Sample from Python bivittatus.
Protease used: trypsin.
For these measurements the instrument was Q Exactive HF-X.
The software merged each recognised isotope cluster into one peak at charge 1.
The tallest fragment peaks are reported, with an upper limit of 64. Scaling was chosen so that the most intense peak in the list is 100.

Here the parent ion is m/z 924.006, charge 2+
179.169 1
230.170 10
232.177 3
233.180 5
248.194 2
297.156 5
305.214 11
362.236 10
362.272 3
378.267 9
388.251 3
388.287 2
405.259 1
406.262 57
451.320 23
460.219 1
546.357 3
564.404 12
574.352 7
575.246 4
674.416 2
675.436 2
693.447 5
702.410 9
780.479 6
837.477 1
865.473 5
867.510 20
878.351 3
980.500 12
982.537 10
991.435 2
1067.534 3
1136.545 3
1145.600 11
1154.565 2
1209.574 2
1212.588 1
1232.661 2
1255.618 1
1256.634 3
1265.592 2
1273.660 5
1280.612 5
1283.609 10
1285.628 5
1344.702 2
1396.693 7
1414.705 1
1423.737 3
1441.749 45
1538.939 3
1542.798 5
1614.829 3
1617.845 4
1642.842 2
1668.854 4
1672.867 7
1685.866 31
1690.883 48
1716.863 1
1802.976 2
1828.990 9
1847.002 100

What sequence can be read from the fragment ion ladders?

A precursor at m/z 924.006 with charge 2+ means a neutral mass of 1845.997 Da.

y ladder as read from the C-terminus, with water plus a proton (19.018) as the base:
y1 451.320: +432.302 = K(+304.21)
y2 564.404: +113.084 = L/I
y3 693.447: +129.043 = E
y4 780.479: +87.032 = S
y5 867.510: +87.031 = S
y6 982.537: +115.027 = D
y7 1145.600: +163.063 = Y
y8 1273.660: +128.060 = Q
y9 1344.702: +71.042 = A
y10 1441.749: +97.047 = P
Delta mass, final y ion to intact peptide (MH+): 405.26 = T with the terminal +304.21

b fragments, read from the N-terminus, starting with one proton (1.007):
b1 406.262: +405.255 = T with the terminal +304.21
b3 574.352: +168.090 = tentatively A + P, order unknown
b4 702.410: +128.058 = Q
b5 865.473: +163.063 = Y
b6 980.500: +115.027 = D
b7 1067.534: +87.034 = S
b8 1154.565: +87.031 = S
b9 1283.609: +129.044 = E
b10 1396.693: +113.084 = L/I
Whole peptide (MH+, less water) minus the last b ion: 432.30 = K(+304.21)

The match is [+304.2071]-TPAQYDSSELK[+304.2071] (calculated mass 1845.997 Da). These steps cannot tell L from I.

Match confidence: near certain
Annotated peaks: [(1847.002, "precursor+"), (406.262, "b1+"), (1441.749, "y10+"), (451.320, "y1+"), (867.510, "y5+"), (980.500, "b6+"), (564.404, "y2+"), (1145.600, "y7+"), (305.214, "whole tag"), (1283.609, "b9+"), (982.537, "y6+"), (378.267, "a1+"), (702.410, "b4+"), (1396.693, "b10+"), (574.352, "b3+"), (780.479, "y4+"), (297.156, "int PAQ"), (693.447, "y3+"), (1273.660, "y8+"), (865.473, "b5+"), (575.246, "int PAQYD"), (1423.737, "y10-H2O+"), (1067.534, "b7+"), (546.357, "a3+"), (1256.634, "y8-NH3+"), (1136.545, "b8-H2O+"), (1154.565, "b8+"), (1265.592, "b9-H2O+"), (674.416, "a4+"), (1344.702, "y9+"), (675.436, "y3-H2O+"), (460.219, "int PAQY"), (1255.618, "a9+"), (837.477, "a5+")]